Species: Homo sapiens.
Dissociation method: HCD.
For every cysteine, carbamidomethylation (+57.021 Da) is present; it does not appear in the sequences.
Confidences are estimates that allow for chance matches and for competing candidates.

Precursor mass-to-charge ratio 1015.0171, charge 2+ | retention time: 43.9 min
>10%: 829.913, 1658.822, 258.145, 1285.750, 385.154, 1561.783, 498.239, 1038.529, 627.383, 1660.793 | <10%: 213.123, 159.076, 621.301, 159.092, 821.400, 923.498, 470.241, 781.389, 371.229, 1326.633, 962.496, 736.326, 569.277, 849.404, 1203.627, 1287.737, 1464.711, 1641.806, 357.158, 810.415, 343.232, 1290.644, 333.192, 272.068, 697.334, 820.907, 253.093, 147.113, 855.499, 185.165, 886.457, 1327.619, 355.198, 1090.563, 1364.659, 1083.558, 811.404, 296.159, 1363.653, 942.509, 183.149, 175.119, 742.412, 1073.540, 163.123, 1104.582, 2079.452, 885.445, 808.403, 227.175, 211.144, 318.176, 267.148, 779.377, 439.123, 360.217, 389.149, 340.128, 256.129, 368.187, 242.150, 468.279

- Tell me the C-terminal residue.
  It is lysine (K).

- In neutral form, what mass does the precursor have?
  2028.020 Da. Working: subtract the proton mass 1.00728 from the m/z, then multiply by 2.

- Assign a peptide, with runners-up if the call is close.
  SAVLPPTCIQLLDSSNWK
Estimated confidence: good, 90%

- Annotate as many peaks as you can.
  {"y_1": 147.113, "y_2": 333.192, "y_5": 621.301, "y_6": 736.326, "y_7": 849.404, "y_8": 962.496, "y_9": 1090.563, "y_10": 1203.627, "y_11": 1363.653, "y_12": 1464.711, "y_13": 1561.783, "y_13^2": 781.389, "y_14": 1658.822, "y_14^2": 829.913, "y_15^2": 886.457, "b_2": 159.076, "b_3": 258.145, "b_4": 371.229, "b_5": 468.279, "y_9-NH3": 1073.540, "y_14-NH3": 1641.806, "y_14-H2O^2": 820.907, "y_14-NH3^2": 821.400, "b_8-H2O": 808.403, "a_4": 343.232, "internal LP-CO": 183.149, "internal LP": 211.144, "internal LL": 227.175, "internal IQ": 242.150, "internal PPT": 296.159, "internal PPTCI": 569.277, "internal PPTCIQ": 697.334, "immonium W": 159.092, "y_11 isotope": 1364.659}

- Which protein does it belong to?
  Cytoskeleton-associated protein 5 (CKAP5, Q14008), residues 597 to 614.

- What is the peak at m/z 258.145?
  Assignment for m/z 258.145: b_3, i.e. the first 3 residues (SAV), charge 1+.